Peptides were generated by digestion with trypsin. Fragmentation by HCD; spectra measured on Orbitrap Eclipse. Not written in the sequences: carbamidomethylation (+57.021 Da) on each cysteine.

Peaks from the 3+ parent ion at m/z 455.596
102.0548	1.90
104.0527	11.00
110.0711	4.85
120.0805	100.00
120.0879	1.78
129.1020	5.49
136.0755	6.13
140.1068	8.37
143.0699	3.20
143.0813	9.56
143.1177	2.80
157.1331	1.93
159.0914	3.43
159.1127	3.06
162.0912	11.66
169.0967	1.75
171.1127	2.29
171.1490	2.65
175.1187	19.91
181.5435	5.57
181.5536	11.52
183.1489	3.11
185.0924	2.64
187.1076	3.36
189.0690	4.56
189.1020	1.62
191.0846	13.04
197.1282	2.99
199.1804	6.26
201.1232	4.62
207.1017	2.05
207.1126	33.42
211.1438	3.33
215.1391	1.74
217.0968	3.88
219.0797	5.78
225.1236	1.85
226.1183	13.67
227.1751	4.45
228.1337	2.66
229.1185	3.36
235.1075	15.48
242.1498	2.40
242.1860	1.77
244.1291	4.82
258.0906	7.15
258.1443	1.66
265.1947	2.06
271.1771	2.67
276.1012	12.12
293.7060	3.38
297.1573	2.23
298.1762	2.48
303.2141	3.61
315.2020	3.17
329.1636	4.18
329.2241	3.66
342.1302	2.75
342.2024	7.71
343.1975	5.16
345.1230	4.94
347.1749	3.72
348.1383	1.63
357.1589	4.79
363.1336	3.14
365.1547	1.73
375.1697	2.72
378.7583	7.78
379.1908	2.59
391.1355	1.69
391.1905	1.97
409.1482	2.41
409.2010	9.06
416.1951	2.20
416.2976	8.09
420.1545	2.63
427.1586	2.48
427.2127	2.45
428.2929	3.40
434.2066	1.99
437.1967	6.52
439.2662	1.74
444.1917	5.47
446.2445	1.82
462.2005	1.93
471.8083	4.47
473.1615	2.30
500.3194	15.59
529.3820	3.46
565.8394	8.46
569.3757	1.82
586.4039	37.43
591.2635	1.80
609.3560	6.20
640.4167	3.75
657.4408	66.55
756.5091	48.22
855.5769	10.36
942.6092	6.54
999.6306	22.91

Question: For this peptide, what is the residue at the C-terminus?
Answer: Arginine [R].

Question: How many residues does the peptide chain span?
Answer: Length: 13 residues.

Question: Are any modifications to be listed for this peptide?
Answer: No, none to report.

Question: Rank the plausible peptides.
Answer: FSMGSVVAGLLKR
Match confidence: 0.99

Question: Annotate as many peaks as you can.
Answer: immonium M at 104.0527, immonium F at 120.0805, int. VA-CO at 143.1177, int. SV-CO at 159.1127, int. SV-H2O at 169.0967, int. VA at 171.1127, y1 at 175.1187, int. SV at 187.1076, int. MG at 189.0690, int. SM-CO at 191.0846, int. LL-CO at 199.1804, a2 at 207.1126, b2-H2O at 217.0968, int. SM at 219.0797, int. GSV-H2O at 226.1183, int. LL at 227.1751, int. VAG at 228.1337, b2 at 235.1075, int. AGL at 242.1498, int. LK at 242.1860, int. GSV at 244.1291, int. SMG-H2O at 258.0906, y4++ at 265.1947, int. SMG at 276.1012, y5++ at 293.7060, y2 at 303.2141, y6++ at 329.2241, int. GSVV at 343.1975, b3-H2O at 348.1383, int. SMGS at 363.1336, int. MGSV at 375.1697, y7++ at 378.7583, y3 at 416.2976, y8++ at 428.2929, y9++ at 471.8083, y10++ at 500.3194, y4 at 529.3820, y11++ at 565.8394, y5-NH3 at 569.3757, y5 at 586.4039, b6-H2O at 591.2635, y12++ at 609.3560, y6-NH3 at 640.4167, y6 at 657.4408, y7 at 756.5091, y8 at 855.5769, y9 at 942.6092, y10 at 999.6306

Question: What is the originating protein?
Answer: Complex I assembly factor ACAD9, mitochondrial (ACAD9, Q9H845, Homo sapiens), residues 305 to 317.